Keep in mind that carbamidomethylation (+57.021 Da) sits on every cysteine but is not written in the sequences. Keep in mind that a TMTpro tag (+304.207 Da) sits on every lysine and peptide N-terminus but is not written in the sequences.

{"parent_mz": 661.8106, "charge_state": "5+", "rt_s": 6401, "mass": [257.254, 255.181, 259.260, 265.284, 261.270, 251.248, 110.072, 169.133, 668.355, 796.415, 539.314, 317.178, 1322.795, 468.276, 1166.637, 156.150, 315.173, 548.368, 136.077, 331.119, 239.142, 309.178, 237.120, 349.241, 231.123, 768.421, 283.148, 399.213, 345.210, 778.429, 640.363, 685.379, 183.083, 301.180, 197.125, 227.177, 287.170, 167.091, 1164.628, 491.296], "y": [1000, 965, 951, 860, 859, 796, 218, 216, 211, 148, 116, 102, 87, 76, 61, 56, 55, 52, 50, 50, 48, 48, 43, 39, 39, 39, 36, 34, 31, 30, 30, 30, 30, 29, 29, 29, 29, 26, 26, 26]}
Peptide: YAEQLPVAQIIHQKPKPK
ID confidence: strong
Not ruled out: nothing close
Elemental formula: C129[13C]28H258N30[15N]8O37; Mass error: -0.3 ppm; Bond coverage: 5 of 17; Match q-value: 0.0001
Peak labels:
548.368 → y2
468.276 → b1
539.314 → b2
668.355 → b3
796.415 → b4
640.363 → a3
768.421 → a4
110.072 → H immonium
136.077 → Y immonium

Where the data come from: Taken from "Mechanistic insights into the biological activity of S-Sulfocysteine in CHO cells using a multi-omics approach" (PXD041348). This one is from Cricetulus griseus. Recorded for this sample: run type: fraction series; strain: CHO-K1 GS; material: cells; extract: tryptic peptides, high pH reversed-phase fraction; fraction: fraction 4. Protease: trypsin. Acquisition instrument: timsTOF Pro.